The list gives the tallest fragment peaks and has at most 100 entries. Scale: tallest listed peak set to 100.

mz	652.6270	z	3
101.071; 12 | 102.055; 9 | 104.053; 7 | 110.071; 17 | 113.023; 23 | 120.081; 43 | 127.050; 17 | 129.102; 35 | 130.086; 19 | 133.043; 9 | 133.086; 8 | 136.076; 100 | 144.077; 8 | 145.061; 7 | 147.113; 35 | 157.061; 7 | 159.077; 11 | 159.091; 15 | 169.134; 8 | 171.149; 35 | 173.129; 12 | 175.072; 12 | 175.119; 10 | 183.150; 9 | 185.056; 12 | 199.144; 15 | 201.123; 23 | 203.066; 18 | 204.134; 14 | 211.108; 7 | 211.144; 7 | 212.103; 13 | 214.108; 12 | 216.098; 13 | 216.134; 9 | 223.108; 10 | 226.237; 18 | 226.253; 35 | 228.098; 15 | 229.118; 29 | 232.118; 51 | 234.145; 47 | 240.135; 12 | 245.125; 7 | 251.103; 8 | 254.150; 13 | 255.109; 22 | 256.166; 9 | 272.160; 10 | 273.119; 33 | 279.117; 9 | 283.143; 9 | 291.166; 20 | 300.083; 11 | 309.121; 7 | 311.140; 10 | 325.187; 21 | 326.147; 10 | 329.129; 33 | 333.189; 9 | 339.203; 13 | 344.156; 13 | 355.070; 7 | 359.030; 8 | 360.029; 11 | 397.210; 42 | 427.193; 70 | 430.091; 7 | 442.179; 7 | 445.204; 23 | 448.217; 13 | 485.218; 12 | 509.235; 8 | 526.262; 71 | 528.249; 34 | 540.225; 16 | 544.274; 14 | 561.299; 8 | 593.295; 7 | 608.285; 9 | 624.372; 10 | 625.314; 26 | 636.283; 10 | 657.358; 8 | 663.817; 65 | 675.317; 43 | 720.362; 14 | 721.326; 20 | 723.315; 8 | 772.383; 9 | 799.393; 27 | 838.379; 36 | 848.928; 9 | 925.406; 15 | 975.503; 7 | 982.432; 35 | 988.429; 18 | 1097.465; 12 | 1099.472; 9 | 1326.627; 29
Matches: {"[Carbamidomethyl]-NTATVLDSDGSYFMYSK": "likely"}
Precursor neutral mass: 1954.859 Da
Interpreted peaks: y1 147.113, y2 234.145, y3 397.210, y4 528.249, y5 675.317, y6 838.379, y7 925.406, y8 982.432, y9 1097.465, b2 273.119, b3 344.156, b4 445.204, b5 544.274, b6 657.358, b7 772.383, y1-H2O 129.102, y1-NH3 130.086, y2-H2O 216.134, y9-H2O(2+) 540.225, b2-H2O 255.109, b3-H2O 326.147, b4-H2O 427.193, b5-H2O 526.262, a1 144.077, a2 245.125, int GS-H2O 127.050, int GS 145.061, int TV-CO 173.129, int DS-CO 175.072, int DS-H2O 185.056, int TV 201.123, int DS 203.066, int SY-CO 223.108, int LD 229.118, int SY 251.103, int ATV-H2O 254.150, int ATV 272.160, int FM 279.117, int YF-CO 283.143, int YF 311.140, int YFM 442.179, imm. M 104.053, imm. F 120.081, imm. Y 136.076

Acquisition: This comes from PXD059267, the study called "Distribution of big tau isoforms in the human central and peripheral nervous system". organism=Homo sapiens. Proteins were digested with trypsin. Fragmentation by HCD; spectra measured on Orbitrap Exploris 480.